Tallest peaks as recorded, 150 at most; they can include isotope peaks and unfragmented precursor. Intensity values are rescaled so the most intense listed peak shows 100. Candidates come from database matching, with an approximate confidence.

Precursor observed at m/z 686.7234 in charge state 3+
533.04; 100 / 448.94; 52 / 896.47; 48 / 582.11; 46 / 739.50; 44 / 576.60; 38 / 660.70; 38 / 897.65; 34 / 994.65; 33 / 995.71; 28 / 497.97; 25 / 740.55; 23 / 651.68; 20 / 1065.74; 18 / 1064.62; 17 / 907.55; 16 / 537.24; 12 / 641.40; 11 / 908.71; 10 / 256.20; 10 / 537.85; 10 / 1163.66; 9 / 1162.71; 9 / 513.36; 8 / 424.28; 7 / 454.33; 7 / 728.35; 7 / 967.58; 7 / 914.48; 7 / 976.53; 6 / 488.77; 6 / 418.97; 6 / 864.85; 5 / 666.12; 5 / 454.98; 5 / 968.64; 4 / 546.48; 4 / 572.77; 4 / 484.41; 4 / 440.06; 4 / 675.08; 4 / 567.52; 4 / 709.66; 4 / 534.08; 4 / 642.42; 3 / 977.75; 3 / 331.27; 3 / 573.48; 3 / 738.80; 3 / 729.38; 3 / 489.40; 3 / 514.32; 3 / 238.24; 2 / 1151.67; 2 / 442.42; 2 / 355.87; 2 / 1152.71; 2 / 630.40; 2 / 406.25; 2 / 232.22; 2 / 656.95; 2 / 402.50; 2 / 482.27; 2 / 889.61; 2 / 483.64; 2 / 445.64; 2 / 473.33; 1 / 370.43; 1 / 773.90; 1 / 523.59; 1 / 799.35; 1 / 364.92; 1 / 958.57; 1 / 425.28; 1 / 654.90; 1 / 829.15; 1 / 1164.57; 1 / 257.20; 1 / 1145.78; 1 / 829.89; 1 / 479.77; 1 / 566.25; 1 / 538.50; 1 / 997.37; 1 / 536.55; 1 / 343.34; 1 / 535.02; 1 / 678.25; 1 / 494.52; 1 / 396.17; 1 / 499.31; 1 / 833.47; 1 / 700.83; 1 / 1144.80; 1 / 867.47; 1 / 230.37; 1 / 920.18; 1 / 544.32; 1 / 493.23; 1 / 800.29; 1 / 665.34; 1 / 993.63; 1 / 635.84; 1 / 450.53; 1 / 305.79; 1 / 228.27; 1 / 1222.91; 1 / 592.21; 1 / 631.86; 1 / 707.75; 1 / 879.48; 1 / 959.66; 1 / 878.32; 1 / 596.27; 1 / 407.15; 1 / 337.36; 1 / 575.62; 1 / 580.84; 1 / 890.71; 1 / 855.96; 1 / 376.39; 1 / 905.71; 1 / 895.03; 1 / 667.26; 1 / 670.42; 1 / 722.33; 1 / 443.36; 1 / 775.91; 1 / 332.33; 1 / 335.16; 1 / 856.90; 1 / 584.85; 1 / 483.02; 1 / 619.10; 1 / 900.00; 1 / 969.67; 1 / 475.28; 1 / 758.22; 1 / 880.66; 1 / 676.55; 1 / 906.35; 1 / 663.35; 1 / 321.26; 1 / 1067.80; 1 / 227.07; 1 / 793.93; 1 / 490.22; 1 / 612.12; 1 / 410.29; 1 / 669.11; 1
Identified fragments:
y3: 331.27
b2-H2O: 424.28
b2-H2O iso1: 425.28
b2: 442.42
b2 iso1: 443.36
y10²⁺: 448.94
y11²⁺: 484.41
b8²⁺: 497.97
b3: 513.36
b3 iso1: 514.32
y12²⁺: 533.04
y13²⁺: 576.60
b10²⁺: 582.11
y7: 641.40
y7 iso1: 642.42
y15-H2O²⁺ or y15-NH3²⁺: 651.68
y15²⁺: 660.70
b12²⁺: 666.12
b13²⁺: 709.66
y8: 728.35
y8 iso1: 729.38
b5: 739.50
b5 iso1: 740.55
y10: 896.47
y10 iso1: 897.65
b7: 907.55
b7 iso1: 908.71
y11: 967.58
y11 iso1: 968.64
b8-H2O: 976.53
b8: 994.65
y12: 1064.62
y13: 1151.67
b10: 1162.71
Best candidate: [TMT6plex]-LVAPEPASPAPASPAAAVGR - 99%
Chemical formula: C89[13C]4H153N24[15N]O27
Theoretical neutral mass: 2057.1472 Da
Measured neutral mass: 2057.148 Da
Residues the ladder does not order: L1-V2, P4-E5, P6-A7, P11-A12, P14-A17, V18-R20

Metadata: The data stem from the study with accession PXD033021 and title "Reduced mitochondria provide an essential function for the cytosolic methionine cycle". The sample was obtained from Paratrimastix pyriformis. Sample conditions: material: cells; tmt channels: differential centrifugation subcellular fractions (LOPIT). Enzyme: trypsin. MS/MS on Orbitrap Fusion, fragmentation by CID. Fragments were measured at unit resolution, so match them within 0.5 m/z.